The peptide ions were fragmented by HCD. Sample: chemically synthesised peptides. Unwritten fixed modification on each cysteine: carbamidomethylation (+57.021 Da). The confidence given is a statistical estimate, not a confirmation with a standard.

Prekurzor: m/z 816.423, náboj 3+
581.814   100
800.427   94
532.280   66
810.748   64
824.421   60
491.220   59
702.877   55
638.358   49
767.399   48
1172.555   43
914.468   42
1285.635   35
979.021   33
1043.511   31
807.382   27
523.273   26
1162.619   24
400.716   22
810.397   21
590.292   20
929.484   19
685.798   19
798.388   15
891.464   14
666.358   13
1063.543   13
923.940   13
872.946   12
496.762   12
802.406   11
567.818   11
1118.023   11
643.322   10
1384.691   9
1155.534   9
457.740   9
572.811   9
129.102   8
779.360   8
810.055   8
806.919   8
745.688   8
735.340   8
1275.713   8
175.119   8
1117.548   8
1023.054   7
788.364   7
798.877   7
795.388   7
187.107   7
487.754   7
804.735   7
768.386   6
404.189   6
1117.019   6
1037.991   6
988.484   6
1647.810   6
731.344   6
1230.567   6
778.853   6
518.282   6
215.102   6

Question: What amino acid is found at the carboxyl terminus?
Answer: Arginine [R].

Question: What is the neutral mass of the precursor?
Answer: The m/z less the proton mass (1.00728), all multiplied by 3, is 2446.247 Da.

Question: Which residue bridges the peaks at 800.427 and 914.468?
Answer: It works out to 114.041, which fits asparagine (N) (residue mass 114.043).

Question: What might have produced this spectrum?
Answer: KAHLTDPQTAVIEENPLVSNDR (confidence 0.99)

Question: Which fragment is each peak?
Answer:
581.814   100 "b11^2"
800.427   94 "y7"
532.280   66 "b10^2"
810.748   64 "precursor-NH3^3"
824.421   60 "b15^2"
491.220   59 "y4"
702.877   55 "b13^2"
638.358   49 "b12^2"
767.399   48 "b14^2"
1172.555   43 "y10"
914.468   42 "y8"
1285.635   35 "y11"
979.021   33 "b18^2"
1043.511   31 "y9"
807.382   27 "?"
523.273   26 "b10-H2O^2"
1162.619   24 "b11"
400.716   22 "y7^2"
810.397   21 "?"
590.292   20 "y5"
929.484   19 "b17^2"
685.798   19 "?"
798.388   15 "?"
891.464   14 "b8"
666.358   13 "b6"
1063.543   13 "b10"
923.940   13 "?"
872.946   12 "b16^2"
496.762   12 "b9^2"
802.406   11 "?"
567.818   11 "?"
1118.023   11 "?"
643.322   10 "y11^2"
1384.691   9 "?"
1155.534   9 "y10-NH3"
457.740   9 "y8^2"
572.811   9 "b11-H2O^2"
129.102   8 "?"
779.360   8 "?"
810.055   8 "?"
806.919   8 "?"
745.688   8 "?"
735.340   8 "?"
1275.713   8 "b12"
175.119   8 "y1"
1117.548   8 "?"
1023.054   7 "?"
788.364   7 "?"
798.877   7 "?"
795.388   7 "?"
187.107   7 "internal-VS"
487.754   7 "b9-H2O^2"
804.735   7 "?"
768.386   6 "?"
404.189   6 "y3"
1117.019   6 "?"
1037.991   6 "?"
988.484   6 "?"
1647.810   6 "?"
731.344   6 "?"
1230.567   6 "?"
778.853   6 "?"
518.282   6 "?"
215.102   6 "?"

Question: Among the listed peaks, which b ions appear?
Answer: b6, b8, b9, b10, b11, b12, b13, b14, b15, b16, b17 and b18.

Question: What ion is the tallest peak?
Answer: That peak, m/z 581.814, is b11^2: the first 11 residues (KAHLTDPQTAV), charge 2+.

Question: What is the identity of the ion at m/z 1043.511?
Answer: Assignment for m/z 1043.511: y9, i.e. the last 9 residues (ENPLVSNDR), charge 1+.

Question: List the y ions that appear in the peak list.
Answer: y1, y3, y4, y5, y7, y8, y9, y10 and y11.